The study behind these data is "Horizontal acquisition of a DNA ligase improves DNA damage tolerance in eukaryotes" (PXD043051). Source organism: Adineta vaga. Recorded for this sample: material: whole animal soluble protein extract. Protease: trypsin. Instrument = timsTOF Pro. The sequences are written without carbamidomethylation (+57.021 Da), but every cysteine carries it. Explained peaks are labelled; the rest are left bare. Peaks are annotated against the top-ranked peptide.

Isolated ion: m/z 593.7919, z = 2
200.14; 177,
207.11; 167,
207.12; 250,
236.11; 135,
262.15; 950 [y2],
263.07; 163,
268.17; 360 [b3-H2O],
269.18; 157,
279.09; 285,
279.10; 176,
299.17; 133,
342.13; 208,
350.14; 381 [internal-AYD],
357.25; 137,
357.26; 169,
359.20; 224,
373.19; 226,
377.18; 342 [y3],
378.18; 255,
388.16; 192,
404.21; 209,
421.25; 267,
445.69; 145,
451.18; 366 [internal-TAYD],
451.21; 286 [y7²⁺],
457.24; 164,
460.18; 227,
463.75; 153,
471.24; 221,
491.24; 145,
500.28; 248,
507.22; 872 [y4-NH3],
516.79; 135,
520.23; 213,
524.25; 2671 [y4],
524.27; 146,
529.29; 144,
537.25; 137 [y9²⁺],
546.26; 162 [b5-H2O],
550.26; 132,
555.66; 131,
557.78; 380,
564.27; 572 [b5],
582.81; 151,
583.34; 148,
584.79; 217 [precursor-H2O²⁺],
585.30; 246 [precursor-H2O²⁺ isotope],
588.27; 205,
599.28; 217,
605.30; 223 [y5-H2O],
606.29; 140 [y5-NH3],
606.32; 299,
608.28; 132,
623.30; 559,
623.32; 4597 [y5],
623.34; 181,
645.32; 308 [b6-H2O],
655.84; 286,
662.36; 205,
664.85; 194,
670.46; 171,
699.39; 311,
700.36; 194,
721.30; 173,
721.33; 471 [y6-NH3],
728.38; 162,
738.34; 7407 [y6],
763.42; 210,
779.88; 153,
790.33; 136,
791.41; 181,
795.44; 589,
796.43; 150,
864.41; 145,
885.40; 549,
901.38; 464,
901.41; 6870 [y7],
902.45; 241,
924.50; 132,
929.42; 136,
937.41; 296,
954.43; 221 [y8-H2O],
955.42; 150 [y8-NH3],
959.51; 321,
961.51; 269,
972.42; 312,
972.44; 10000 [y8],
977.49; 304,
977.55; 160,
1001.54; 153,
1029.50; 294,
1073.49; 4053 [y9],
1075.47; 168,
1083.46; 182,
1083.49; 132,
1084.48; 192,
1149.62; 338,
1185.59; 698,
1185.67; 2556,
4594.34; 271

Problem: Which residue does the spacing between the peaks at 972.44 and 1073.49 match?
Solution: Observed 101.05, residue mass 101.05, matched to threonine (T).

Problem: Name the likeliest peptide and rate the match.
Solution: LTAYDVFDSR
Est. probability: 99%

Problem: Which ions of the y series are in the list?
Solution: y2, y3, y4, y5, y6, y7, y8 and y9.

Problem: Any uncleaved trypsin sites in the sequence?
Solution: None.

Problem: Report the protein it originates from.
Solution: Serine/threonine-protein phosphatase (XAT740_LOCUS40548, A0A815U9L4, Adineta ricciae), residues 68 to 77; number of other genes with the same peptide: 4.